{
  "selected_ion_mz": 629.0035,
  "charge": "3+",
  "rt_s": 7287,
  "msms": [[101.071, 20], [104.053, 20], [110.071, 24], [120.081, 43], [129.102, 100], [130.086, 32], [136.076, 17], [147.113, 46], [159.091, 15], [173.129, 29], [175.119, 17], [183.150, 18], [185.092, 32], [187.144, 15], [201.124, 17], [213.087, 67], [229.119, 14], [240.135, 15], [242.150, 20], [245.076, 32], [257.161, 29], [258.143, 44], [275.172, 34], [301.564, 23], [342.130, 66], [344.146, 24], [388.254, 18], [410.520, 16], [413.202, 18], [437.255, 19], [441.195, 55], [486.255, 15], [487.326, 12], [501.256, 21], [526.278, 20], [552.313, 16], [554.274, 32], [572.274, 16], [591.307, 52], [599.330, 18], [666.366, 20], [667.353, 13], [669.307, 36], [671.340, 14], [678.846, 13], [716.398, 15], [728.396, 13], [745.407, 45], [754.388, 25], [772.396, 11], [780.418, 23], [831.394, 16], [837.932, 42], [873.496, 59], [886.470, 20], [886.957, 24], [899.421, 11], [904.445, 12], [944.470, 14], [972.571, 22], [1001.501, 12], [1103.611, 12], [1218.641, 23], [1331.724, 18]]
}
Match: IPDEVIDMVKEEVIQK
Probability correct: 0.99
Modifications: none; Precursor mass error: -1.5 ppm; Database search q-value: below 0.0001; From protein: U6 snRNA-associated Sm-like protein LSm4 (LSM4, A0A9D3Y816); Residues: 71-86; Observed mass: 1883.989 Da; Residues whose order the peaks leave open: E4-V5
Annotation: 101.071 (imm. Q); 104.053 (imm. M); 129.102 (y1-H2O); 130.086 (y1-NH3); 147.113 (y1); 183.150 (a2); 257.161 (y2-H2O); 258.143 (y2-NH3); 275.172 (y2); 342.130 (int. PDE); 344.146 (int. DEV); 388.254 (y3); 437.255 (y7++); 441.195 (int. PDEV); 486.255 (int. VKEE); 487.326 (y4); 552.313 (y9++); 554.274 (b5); 591.307 (y15+++); 599.330 (y5-NH3); 666.366 (y11++); 669.307 (int. PDEVID); 745.407 (y6); 780.418 (y13++); 837.932 (y14++); 873.496 (y7); 886.470 (y15++); 972.571 (y8); 1103.611 (y9); 1218.641 (y10); 1331.724 (y11)

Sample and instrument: Species of origin: Dreissena rostriformis bugensis. Experimental condition: material: digestive gland. Digest: trypsin. Mass spectrometer: Q Exactive HF-X.